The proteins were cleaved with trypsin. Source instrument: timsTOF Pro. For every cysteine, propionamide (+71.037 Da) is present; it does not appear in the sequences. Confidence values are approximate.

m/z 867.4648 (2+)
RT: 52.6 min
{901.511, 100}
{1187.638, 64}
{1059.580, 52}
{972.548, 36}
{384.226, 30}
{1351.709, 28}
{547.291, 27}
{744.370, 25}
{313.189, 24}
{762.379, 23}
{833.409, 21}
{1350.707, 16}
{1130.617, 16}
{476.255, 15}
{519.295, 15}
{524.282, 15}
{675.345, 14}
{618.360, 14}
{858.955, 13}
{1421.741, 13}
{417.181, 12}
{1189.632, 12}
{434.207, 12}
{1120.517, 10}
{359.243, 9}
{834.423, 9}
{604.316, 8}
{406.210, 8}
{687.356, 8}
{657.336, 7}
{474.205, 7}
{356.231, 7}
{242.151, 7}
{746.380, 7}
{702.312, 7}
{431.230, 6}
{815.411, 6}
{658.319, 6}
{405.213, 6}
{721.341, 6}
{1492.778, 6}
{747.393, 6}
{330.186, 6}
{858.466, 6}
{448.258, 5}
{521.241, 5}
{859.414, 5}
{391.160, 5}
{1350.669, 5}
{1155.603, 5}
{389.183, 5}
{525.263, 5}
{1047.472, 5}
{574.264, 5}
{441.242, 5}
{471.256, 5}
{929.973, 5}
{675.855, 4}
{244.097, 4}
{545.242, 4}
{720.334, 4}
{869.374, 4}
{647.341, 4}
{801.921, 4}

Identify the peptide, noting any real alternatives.
LQAAYGASAPSVTSAALR
ID confidence: 0.99

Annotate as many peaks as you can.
{"242.151": "b2", "313.189": "b3", "356.231": "a4", "359.243": "y3", "384.226": "b4", "434.207": "internal QAAY", "519.295": "a5", "547.291": "b5", "604.316": "b6", "618.360": "y6", "657.336": "b7-H2O", "658.319": "b7-NH3", "675.345": "b7", "675.855": "y14++", "744.370": "b8-H2O", "762.379": "b8", "801.921": "y17-H2O++", "815.411": "b9-H2O", "833.409": "b9", "858.466": "parent-H2O++", "858.955": "parent-NH3++", "901.511": "y9", "972.548": "y10", "1059.580": "y11", "1130.617": "y12", "1187.638": "y13", "1350.707": "y14", "1421.741": "y15", "1492.778": "y16"}

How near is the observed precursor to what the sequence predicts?
The theoretical value, m/z 867.4627, yields a relative error of +2.4 ppm.